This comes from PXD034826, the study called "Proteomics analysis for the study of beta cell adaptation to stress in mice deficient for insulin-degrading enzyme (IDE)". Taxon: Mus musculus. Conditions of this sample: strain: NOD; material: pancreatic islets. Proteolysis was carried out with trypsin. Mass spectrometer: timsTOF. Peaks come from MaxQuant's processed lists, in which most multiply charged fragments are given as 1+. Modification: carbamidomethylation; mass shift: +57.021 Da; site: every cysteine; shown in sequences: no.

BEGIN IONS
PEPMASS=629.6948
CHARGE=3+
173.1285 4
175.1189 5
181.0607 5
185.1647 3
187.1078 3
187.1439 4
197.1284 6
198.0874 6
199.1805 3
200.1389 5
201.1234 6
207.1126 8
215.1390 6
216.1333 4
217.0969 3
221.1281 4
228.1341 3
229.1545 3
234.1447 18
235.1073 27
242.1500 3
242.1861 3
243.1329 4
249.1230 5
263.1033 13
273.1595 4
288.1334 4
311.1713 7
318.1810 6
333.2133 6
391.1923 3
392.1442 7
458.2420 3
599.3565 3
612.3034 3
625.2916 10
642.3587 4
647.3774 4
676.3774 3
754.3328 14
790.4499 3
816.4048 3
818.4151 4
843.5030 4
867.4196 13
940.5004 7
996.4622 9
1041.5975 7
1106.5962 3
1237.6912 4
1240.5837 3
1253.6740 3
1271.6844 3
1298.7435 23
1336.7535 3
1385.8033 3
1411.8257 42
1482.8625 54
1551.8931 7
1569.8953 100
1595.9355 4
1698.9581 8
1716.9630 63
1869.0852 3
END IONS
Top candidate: GLFSAITRPTPVNSLVSK
Assignment confidence: very strong, 99%
Other possibilities: none
Mods: none
Elemental formula: C85H143N23O25
Error: +0.0 ppm
Matched intensity: 68%
Bond coverage: 10 of 17
Taxon: Mus musculus
Observed mass: 1886.063 Da
Marked peaks:
* 1569.8953 = y15
* 1716.9630 = y16
* 1482.8625 = y14
* 1411.8257 = y13
* 235.1073 = internal FS
* 1298.7435 = y12
* 234.1447 = y2
* 207.1126 = internal FS-CO
* 1698.9581 = y16-H2O
* 1041.5975 = y10
* 1551.8931 = y15-H2O
* 311.1713 = internal PVN
* 333.2133 = y3
* 215.1390 = y4-NH3^2
* 318.1810 = b3
* 197.1284 = internal PV
* 201.1234 = internal SL
* 173.1285 = internal SL-CO
* 647.3774 = y6
* 216.1333 = y2-H2O
* 217.0969 = internal FS-H2O
* 599.3565 = y11^2
* 187.1078 = internal VS
* 458.2420 = b5-H2O